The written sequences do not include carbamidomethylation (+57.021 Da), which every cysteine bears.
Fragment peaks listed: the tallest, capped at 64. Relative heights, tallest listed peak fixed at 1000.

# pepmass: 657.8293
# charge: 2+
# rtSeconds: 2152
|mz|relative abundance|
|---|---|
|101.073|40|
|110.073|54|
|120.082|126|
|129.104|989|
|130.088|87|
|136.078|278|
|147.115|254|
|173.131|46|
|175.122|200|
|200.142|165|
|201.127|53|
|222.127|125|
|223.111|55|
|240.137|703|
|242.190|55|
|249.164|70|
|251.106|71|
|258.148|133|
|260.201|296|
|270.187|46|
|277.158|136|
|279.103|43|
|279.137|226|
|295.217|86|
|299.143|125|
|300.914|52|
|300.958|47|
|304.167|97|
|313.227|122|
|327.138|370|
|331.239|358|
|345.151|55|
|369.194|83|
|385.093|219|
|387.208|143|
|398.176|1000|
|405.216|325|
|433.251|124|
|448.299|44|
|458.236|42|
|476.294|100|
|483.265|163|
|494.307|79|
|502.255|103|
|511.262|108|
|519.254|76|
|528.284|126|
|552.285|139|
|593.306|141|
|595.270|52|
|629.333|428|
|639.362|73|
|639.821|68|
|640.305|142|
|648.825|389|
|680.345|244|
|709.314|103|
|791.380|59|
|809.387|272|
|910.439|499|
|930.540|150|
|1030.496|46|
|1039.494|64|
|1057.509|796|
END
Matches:
1. EKFTEQFTER | 99%
Formula: C58H87N15O20
Calculated mass: 1313.6252 Da
Error: +14.3 ppm
Bonds covered: 9 of 9
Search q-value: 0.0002
Source protein: Na+/H+ antiporter (RAK27_06485, A0AAW9K1A9)
Protein positions: 568-577
Organism: Carnobacterium maltaromaticum
Residues whose order the peaks leave open: none
Assignments:
175.122 y1
304.167 y2
552.285 y4
680.345 y5
809.387 y6
1057.509 y8
593.306 y9^2
258.148 b2
405.216 b3
910.439 b7
791.380 y6-H2O
1039.494 y8-H2O
240.137 b2-H2O
387.208 b3-H2O
648.825 parent-H2O^2
101.073 immonium Q
120.082 immonium F

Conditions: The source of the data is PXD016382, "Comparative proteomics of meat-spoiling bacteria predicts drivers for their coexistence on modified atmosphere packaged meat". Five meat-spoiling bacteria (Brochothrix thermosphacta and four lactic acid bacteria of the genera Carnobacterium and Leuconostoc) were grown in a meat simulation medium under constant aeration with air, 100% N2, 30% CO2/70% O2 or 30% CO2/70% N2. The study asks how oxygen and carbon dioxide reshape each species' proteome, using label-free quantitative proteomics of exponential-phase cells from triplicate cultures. Digestion was done with trypsin. Precursors were fragmented using HCD; instrument: Q Exactive HF-X.